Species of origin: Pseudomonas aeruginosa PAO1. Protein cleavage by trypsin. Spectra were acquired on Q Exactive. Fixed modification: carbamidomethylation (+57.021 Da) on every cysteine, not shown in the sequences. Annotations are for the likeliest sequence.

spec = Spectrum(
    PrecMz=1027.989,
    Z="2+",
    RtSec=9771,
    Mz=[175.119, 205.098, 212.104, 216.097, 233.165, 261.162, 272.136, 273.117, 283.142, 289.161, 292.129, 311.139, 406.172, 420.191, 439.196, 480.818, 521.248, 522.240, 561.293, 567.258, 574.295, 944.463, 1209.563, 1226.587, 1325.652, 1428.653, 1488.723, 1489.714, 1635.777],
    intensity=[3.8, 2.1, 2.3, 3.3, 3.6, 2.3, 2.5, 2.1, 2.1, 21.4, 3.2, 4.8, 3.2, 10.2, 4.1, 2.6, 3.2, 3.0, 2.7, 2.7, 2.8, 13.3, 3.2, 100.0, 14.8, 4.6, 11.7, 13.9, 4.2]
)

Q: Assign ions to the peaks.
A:
  175.119 y_1
  205.098 b_2
  212.104 int(PN)
  216.097 int(SQ)
  272.136 y_2-17
  273.117 int(GSQ)
  283.142 int(PNA)
  289.161 y_2
  292.129 b_3
  311.139 int(FY)
  420.191 b_4
  439.196 int(QFY)
  567.258 b_5
  574.295 y_5
  944.463 y_8
  1209.563 y_11-17
  1226.587 y_11
  1325.652 y_12
  1488.723 y_13
  1489.714 y_13+i
  1635.777 y_14

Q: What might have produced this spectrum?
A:
1. FGSQFYVPNAPSWGLDNR [secure]

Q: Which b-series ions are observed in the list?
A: b2, b3, b4 and b5.

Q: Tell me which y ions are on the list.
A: y1, y2, y5, y8, y11, y12, y13 and y14.

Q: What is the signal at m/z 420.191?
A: You are looking at b_4 at m/z 420.191, which corresponds to the first 4 residues (FGSQ), charge 1+.